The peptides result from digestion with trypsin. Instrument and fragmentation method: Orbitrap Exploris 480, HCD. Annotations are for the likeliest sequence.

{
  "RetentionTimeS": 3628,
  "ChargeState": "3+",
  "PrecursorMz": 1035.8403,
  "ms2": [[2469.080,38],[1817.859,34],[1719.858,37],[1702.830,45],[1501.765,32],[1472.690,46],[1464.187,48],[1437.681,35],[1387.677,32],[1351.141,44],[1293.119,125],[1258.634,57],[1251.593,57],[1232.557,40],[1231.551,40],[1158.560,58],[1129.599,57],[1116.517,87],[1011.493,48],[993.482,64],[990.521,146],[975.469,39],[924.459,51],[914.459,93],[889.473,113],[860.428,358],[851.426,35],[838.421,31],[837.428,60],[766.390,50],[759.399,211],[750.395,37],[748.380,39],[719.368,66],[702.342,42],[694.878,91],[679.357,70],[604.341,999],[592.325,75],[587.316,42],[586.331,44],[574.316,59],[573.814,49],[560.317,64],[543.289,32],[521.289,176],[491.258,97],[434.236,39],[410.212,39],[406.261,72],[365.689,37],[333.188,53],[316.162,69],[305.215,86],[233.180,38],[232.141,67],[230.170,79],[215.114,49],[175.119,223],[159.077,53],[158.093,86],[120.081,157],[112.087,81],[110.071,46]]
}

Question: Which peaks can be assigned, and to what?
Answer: 112.087 [immonium R-17] | 120.081 [immonium F] | 158.093 [y1-17] | 159.077 [int(AS)] | 175.119 [y1] | 215.114 [y2-17] | 232.141 [y2] | 305.215 [tag ion] | 316.162 [y3-17] | 333.188 [y3] | 406.261 [b1] | 434.236 [y4] | 491.258 [y5] | 521.289 [b2] | 573.814 [y11^2] | 574.316 [b3-18] | 586.331 [y6-18] | 587.316 [y6-17] | 592.325 [b3] | 604.341 [y6] | 679.357 [b4] | 694.878 [y13^2] | 702.342 [y7-17] | 719.368 [y7] | 748.380 [b5-18] | 750.395 [y14-18^2] | 759.399 [y14^2] | 766.390 [b5] | 837.428 [b6] | 851.426 [y16-18^2] | 860.428 [y16^2] | 889.473 [y9] | 924.459 [b7] | 990.521 [y10] | 993.482 [b8-18] | 1011.493 [b8] | 1129.599 [y11-17] | 1158.560 [b9] | 1251.593 [b21^2] | 1258.634 [y12-17] | 1293.119 [y25^2] | 1437.681 [b25^2] | 1702.830 [y16-17] | 1719.858 [y16] | 1817.859 [y17-17]

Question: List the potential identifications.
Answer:
  (tmtpro)-TDASSASSFLDSDELERTGIDLGTTGR 99%

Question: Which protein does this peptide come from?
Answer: RNA-binding protein 39 (RBM39, Q14498), residues 330 to 356.

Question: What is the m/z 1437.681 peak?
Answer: m/z 1437.681 is identified as b25^2, representing the first 25 residues (TDASSASSFLDSDELERTGIDLGTT), charge 2+.

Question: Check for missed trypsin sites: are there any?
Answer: 1: after R17.

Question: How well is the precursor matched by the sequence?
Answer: The calculated value is m/z 1035.8430, and the resulting error is -2.6 ppm.